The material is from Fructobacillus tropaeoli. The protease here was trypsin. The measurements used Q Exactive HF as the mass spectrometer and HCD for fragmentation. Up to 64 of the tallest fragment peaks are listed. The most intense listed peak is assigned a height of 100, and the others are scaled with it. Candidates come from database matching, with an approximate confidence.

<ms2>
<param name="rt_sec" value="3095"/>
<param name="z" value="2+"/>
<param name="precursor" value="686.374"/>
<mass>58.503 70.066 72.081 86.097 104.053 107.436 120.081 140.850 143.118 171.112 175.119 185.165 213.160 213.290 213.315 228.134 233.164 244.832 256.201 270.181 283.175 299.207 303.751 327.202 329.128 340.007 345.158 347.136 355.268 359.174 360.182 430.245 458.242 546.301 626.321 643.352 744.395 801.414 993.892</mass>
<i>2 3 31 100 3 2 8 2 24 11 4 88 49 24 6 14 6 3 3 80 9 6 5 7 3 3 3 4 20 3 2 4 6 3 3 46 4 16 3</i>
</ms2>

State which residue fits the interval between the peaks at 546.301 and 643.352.
The interval measures 97.051 and matches proline (P), residue mass 97.053.

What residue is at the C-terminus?
Arginine (R).

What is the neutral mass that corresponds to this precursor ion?
With 1.00728 as the proton mass, (m/z − 1.00728) × 2 = 1370.733 Da.

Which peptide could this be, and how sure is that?
VIGIGMGTPGTVNR, 0.99

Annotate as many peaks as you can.
P immonium = 70.066; V immonium = 72.081; L/I immonium = 86.097; M immonium = 104.053; internal IG-CO = 143.118; internal IG = 171.112; y1 = 175.119; a2 = 185.165; b2 = 213.160; internal GIG = 228.134; b3 = 270.181; internal GMGT = 347.136; internal GIGM = 359.174; y5 = 546.301; y6-NH3 = 626.321; y6 = 643.352; y7 = 744.395; y8 = 801.414

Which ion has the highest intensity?
The ion at m/z 86.097 is L/I immonium, corresponding to the immonium ion of leucine or isoleucine.

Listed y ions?
y1, y5, y6, y7 and y8.

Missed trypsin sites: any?
Missed cleavages: none.

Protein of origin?
Glucokinase (FTRO_0030260, A0A3F3H0D9), residues 66 to 79.